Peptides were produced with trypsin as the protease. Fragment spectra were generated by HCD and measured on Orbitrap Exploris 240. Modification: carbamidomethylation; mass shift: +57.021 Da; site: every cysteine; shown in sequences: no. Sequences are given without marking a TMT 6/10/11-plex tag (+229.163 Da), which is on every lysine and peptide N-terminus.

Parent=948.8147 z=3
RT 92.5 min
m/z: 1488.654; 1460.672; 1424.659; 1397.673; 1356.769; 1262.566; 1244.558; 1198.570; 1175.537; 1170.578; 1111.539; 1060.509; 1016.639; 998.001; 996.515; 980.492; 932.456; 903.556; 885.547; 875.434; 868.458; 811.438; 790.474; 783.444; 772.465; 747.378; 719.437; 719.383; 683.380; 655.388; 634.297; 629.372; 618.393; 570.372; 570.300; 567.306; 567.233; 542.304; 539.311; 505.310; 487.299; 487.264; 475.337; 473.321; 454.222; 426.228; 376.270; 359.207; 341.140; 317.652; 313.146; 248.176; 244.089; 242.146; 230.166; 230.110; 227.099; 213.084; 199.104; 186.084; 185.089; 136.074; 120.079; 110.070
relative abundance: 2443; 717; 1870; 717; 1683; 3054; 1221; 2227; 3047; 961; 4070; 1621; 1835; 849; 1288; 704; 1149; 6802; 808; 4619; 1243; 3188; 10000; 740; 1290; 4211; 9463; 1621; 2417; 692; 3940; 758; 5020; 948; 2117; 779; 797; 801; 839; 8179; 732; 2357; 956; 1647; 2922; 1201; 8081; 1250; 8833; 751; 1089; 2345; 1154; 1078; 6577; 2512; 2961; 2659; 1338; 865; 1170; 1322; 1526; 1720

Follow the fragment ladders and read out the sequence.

Converting the precursor at m/z 948.8147 (3+) to neutral mass gives 2843.422 Da.

In the y series, reading runs from the C-terminus and begins at water plus a proton (19.018):
y1 376.270: +357.252 = K(+229.16)
y2 505.310: +129.040 = E
y3 618.393: +113.083 = L/I
y4 719.437: +101.044 = T
y5 790.474: +71.037 = A
y6 903.556: +113.082 = L/I
y7 1016.639: +113.083 = L/I
y(n) 1356.769: +340.130 = a stretch that the mass alone does not identify
Intact peptide (MH+) less the final y ion: 1487.66 = a stretch that the mass alone does not identify

b ions, from the N-terminus, starting at a proton (1.007):
b1 359.207: +358.200 = E with the terminal +229.16
b2 487.264: +128.057 = Q
b3 634.297: +147.033 = M(+15.99)
b4 747.378: +113.081 = L/I
b5 875.434: +128.056 = Q
b6 932.456: +57.022 = G
b7 1060.509: +128.053 = Q
b8 1175.537: +115.028 = D
b9 1262.566: +87.029 = S
b11 1488.654: +226.088 = maybe E + P; order not shown

What the steps support is EQM[Oxidation]LQGQDS(226.088 Da)(340.130 Da)LLATLEK; they leave the rest open. L is written for L/I.

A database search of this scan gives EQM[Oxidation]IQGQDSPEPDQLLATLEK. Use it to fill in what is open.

226.088 = PE (calculated 226.095)
340.130 = PDQ (calculated 340.138)
Its calculated mass is 2843.463 Da, and the precursor gives 2843.422.

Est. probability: 0.99
Assigned peaks:
790.474	y5
719.437	y4
341.140	int(PDQ)
505.310	y2
376.270	y1
903.556	y6
230.166	intact tag
618.393	y3
875.434	b5
747.378	b4
1111.539	b8-CH4SO
634.297	b3
811.438	b5-CH4SO
1262.566	b9
1175.537	b8
227.099	int(PE)
454.222	int(PDQL)
213.084	int(PD)
1488.654	b11
683.380	b4-CH4SO
487.264	b2
1198.570	b9-CH4SO
570.300	b3-CH4SO
1424.659	b11-CH4SO
1016.639	y7
1356.769	y10
719.383	a4
1060.509	b7
199.104	int(PE-CO)
772.465	y5-H2O
996.515	b7-CH4SO
359.207	b1
868.458	b6-CH4SO
1244.558	b9-H2O
185.089	int(SP)
244.089	int(QD)
932.456	b6
242.146	int(IQ)
1170.578	y19-H2O^2
186.084	int(QG)
885.547	y6-H2O
567.233	int(PEPDQ)
567.306	int(PDQLL)
487.299	y2-H2O
1460.672	a11